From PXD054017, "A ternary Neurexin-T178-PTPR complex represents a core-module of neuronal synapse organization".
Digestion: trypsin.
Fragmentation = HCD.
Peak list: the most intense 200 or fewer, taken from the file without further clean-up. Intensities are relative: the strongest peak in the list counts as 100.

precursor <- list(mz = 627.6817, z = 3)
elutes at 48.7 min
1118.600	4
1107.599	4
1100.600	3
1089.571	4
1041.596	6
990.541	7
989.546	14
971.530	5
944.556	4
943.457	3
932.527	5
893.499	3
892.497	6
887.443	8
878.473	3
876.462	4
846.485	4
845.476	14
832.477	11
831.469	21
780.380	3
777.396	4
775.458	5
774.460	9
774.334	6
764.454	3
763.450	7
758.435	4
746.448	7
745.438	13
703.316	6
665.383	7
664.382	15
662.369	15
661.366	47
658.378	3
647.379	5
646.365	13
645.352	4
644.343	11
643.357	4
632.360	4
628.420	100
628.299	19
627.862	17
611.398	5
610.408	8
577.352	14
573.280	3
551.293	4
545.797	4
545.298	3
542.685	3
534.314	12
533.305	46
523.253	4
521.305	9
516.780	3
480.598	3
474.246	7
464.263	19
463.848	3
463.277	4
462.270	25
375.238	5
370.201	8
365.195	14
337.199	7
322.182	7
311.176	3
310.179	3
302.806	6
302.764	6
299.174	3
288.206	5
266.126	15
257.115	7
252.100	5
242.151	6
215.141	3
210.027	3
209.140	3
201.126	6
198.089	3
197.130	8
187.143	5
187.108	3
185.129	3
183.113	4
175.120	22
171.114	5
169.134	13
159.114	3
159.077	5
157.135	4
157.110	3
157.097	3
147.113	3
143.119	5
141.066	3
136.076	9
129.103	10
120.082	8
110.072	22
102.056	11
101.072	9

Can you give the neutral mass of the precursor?
From (m/z − 1.00728) × 3 we get 1880.023 Da.

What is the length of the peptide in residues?
19 residues long.

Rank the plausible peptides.
AGHVVLSVEGTGLQASSLR, probability 99%

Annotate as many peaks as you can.
a(2) (101.072), imm E (102.056), imm H (110.072), int(GT-18) (141.066), int(GL-28) (143.119), y(1)-18 (157.110), int(GT) (159.077), int(SV-28) (159.114), int(GL) (171.114), y(1) (175.120), int(LS-18) (183.113), int(SV) (187.108), int(LS) (201.126), int(LQ) (242.151), b(3) (266.126), y(2) (288.206), int(GLQ) (299.174), y(6)-18(2+) (322.182), a(4) (337.199), b(4) (365.195), y(3) (375.238), y(4) (462.270), y(4)+i (463.277), b(5) (464.263), b(11)-18(2+) (516.780), y(5) (533.305), b(12)-18(2+) (545.298), b(12)-18(2+)+i (545.797), y(11)-17(2+) (551.293), b(6) (577.352), y(6)-18 (643.357), y(6)-17 (644.343), y(6)-17+i (645.352), b(7)-18 (646.365), y(6) (661.366), y(6)+i (662.369), b(7) (664.382), b(7)+i (665.383), b(8)-18 (745.438), b(8)-18+i (746.448), b(8) (763.450), b(8)+i (764.454), y(7) (774.460), y(7)+i (775.458), y(8) (831.469), y(8)+i (832.477), b(9) (892.497), b(9)+i (893.499), y(9) (932.527), y(10)-18 (971.530), y(10) (989.546), b(12)-18 (1089.571), b(12) (1107.599), y(11) (1118.600)

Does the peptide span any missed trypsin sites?
No.

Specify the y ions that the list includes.
y1, y2, y3, y4, y5, y6, y7, y8, y9, y10 and y11.